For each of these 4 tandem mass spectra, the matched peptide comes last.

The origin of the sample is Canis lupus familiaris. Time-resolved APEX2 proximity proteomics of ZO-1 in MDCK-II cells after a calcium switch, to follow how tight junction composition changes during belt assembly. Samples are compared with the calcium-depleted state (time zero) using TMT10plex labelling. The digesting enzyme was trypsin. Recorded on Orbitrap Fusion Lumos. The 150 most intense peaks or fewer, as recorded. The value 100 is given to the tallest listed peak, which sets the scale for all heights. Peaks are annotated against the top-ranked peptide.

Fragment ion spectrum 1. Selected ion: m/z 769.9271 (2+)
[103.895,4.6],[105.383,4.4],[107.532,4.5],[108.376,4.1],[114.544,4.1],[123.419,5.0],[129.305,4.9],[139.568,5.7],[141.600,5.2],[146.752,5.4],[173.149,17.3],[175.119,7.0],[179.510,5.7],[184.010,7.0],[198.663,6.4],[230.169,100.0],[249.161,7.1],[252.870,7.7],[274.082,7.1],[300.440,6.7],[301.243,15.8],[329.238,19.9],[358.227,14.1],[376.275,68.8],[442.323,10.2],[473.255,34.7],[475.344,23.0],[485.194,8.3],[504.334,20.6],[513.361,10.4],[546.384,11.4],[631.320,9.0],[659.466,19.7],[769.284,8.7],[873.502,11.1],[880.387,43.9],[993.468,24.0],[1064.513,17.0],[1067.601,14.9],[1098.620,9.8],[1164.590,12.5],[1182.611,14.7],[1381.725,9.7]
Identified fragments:
376.275 → y1 +K[+229.1629]
475.344 → y2 +V
546.384 → y3 +A
659.466 → y4 +I
358.227 → b1 +[+229.1629]-Q
473.255 → b2 +D
880.387 → b5 +YED
993.468 → b6 +I
1064.513 → b7 +A
1164.590 → y8-NH3
230.169 → intact tag
Leading candidate: [+229.1629]-QDYEDIAVK[+229.1629]
Confidence: firm, 99%
Mass error: +0.2 ppm | Explained intensity: 57% | Cleavages seen: 6 of 8 | Source protein: UDP-N-acetylglucosamine--peptide N-acetylglucosaminyltransferase 110 kDa subunit (OGT, A0A8C0S6N1) | Observed mass: 1537.840 Da | Order not shown by the fragments: Y3-D5

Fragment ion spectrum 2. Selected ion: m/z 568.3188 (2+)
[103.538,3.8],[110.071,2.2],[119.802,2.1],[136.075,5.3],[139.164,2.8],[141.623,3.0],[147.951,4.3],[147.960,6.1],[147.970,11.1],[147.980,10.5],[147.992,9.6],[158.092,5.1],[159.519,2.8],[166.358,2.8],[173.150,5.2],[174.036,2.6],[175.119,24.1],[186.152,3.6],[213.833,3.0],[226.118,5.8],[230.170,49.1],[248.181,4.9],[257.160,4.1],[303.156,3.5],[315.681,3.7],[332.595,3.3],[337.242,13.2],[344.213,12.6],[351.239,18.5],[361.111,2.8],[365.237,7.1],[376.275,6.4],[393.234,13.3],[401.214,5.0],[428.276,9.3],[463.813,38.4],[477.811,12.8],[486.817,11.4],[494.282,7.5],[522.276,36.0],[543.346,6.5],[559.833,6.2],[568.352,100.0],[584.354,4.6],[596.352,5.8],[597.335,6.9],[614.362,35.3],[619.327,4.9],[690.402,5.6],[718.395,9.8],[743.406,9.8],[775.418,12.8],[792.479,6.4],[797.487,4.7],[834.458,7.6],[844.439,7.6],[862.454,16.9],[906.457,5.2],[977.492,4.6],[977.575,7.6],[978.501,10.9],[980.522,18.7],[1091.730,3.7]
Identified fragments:
175.119 → y1 +R
614.362 → y6
743.406 → y7 +E
393.234 → b1 +[+229.1629]-Y
522.276 → b2 +E
619.327 → b3 +P
718.395 → b4 +V
775.418 → b5 +G
862.454 → b6 +S
158.092 → y1-NH3
257.160 → y2-NH3
401.214 → y4-NH3
596.352 → y6-H2O
597.335 → y6-NH3
844.439 → b6-H2O
365.237 → a1
494.282 → a2
690.402 → a4
834.458 → a6
136.075 → imm Y
230.170 → intact tag
Leading candidate: [+229.1629]-YEPVGSVR
Confidence: firm, 99%
Mass error: -0.5 ppm | Explained intensity: 41% | Cleavages seen: 7 of 7 | Source protein: Methylthioribose-1-phosphate isomerase (MRI1, A0A8C0MVW3) | Observed mass: 1134.623 Da | Order not shown by the fragments: none

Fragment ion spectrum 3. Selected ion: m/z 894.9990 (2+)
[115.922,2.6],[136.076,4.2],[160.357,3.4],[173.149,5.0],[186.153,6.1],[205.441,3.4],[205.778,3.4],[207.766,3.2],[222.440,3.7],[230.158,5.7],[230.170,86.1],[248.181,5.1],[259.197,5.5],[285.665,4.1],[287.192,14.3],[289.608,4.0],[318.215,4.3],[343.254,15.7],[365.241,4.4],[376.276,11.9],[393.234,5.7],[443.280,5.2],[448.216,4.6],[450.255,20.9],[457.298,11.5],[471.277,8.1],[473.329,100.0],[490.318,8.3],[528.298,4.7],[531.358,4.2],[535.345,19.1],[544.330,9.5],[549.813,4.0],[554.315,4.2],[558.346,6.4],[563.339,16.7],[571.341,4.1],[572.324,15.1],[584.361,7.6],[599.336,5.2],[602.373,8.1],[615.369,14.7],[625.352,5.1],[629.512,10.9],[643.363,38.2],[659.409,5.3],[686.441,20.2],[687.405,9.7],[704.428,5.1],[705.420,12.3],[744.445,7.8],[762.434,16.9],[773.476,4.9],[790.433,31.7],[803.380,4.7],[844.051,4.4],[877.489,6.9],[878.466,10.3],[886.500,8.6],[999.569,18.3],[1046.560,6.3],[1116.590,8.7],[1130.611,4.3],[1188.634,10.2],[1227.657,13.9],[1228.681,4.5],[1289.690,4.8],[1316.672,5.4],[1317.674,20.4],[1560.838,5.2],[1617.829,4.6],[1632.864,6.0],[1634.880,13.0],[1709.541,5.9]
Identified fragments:
376.276 → y1 +K[+229.1629]
473.329 → y2 +P
602.373 → y3 +E
744.445 → y5 +AA
999.569 → y8 +PSA
287.192 → b1 +[+229.1629]-G
471.277 → b3 +PS
572.324 → b4 +T
643.363 → b5 +A
790.433 → b6 +F
1116.590 → b10
1316.672 → b12 +AE
584.361 → y3-H2O
554.315 → b4-H2O
625.352 → b5-H2O
259.197 → a1
443.280 → a3
544.330 → a4
615.369 → a5
762.434 → a6
230.170 → intact tag
Leading candidate: [+229.1629]-GPSTAFPSAAAEPK[+229.1629]
Confidence: firm, 99%
Mass error: +0.6 ppm | Explained intensity: 52% | Cleavages seen: 10 of 13 | Source protein: Tyrosine-protein kinase (SRC, A0A8C0PMW3) | Observed mass: 1787.983 Da | Order not shown by the fragments: P2-S3, P7-A9

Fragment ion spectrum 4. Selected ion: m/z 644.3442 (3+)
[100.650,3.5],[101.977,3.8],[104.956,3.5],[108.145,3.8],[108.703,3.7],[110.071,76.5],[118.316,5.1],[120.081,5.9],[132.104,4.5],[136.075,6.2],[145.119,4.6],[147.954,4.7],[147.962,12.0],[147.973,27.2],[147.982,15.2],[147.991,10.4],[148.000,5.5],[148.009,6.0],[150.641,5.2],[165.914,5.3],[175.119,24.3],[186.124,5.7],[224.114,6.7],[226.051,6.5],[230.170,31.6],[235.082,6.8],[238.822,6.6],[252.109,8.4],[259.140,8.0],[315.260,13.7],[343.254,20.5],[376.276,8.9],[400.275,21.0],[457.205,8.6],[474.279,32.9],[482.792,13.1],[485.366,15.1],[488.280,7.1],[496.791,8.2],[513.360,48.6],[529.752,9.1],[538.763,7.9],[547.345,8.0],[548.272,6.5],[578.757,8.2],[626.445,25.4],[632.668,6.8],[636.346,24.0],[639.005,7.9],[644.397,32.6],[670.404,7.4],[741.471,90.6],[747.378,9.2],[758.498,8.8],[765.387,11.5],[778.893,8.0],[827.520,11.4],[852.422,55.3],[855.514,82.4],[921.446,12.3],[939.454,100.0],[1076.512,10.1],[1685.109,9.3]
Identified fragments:
175.119 → y1 +R
636.346 → y5
765.387 → y6 +E
852.422 → y7 +S
939.454 → y8 +S
1076.512 → y9 +H
538.763 → y9 2+
343.254 → b1 +[+229.1629]-L
400.275 → b2 +G
513.360 → b3 +L
626.445 → b4 +L
741.471 → b5 +D
855.514 → b6 +N
496.791 → b7 2+ +H
778.893 → b12 2+
259.140 → y2-NH3
747.378 → y6-H2O
921.446 → y8-H2O
529.752 → y9-H2O 2+
488.280 → b7-NH3 2+
315.260 → a1
485.366 → a3
827.520 → a6
224.114 → NH-CO internal
252.109 → NH internal
110.071 → imm H
120.081 → imm F
230.170 → intact tag
Leading candidate: [+229.1629]-LGLLDNHSSEFNVTR
Confidence: firm, 99%
Mass error: -0.2 ppm | Explained intensity: 71% | Cleavages seen: 12 of 14 | Source protein: Lon protease homolog, mitochondrial (LONP1, A0A8C0P8W2) | Observed mass: 1930.011 Da | Order not shown by the fragments: F11-N12, V13-T14